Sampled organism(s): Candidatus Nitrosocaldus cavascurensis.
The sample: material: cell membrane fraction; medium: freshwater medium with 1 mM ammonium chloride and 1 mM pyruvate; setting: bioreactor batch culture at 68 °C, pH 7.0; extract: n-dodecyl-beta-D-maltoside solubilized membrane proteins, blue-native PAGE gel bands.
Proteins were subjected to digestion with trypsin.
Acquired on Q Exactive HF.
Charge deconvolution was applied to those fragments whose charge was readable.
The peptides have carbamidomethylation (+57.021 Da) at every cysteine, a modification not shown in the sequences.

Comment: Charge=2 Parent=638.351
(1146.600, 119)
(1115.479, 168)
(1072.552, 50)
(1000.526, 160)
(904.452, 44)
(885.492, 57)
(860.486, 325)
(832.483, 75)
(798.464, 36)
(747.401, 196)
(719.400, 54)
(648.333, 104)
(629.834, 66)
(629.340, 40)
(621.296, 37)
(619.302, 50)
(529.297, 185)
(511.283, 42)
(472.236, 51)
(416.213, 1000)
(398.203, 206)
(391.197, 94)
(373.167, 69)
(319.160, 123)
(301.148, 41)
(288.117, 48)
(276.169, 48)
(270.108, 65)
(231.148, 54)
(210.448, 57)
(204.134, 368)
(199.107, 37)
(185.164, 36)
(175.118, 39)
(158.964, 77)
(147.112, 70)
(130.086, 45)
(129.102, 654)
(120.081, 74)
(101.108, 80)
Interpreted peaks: {"y1-18": 129.102, "y2": 204.134, "y3": 319.160, "Imm-K": 101.108, "Imm-F": 120.081, "y1": 147.112, "parent-17(2+)": 629.834, "y5-17": 472.236, "b10": 1072.552, "y1-17": 130.086, "y3-18": 301.148, "parent-18(2+)": 629.340}
Possible identities:
#1 AIDFNLLGIDGK - 90%
PTMs: none
Molecular formula: C58H94N14O18
Explained intensity: 32%
Cleavages seen: 3 of 11
Taxon: Candidatus Nitrosocaldus
Observed mass: 1274.687 Da
Order taken from the database: A1-I9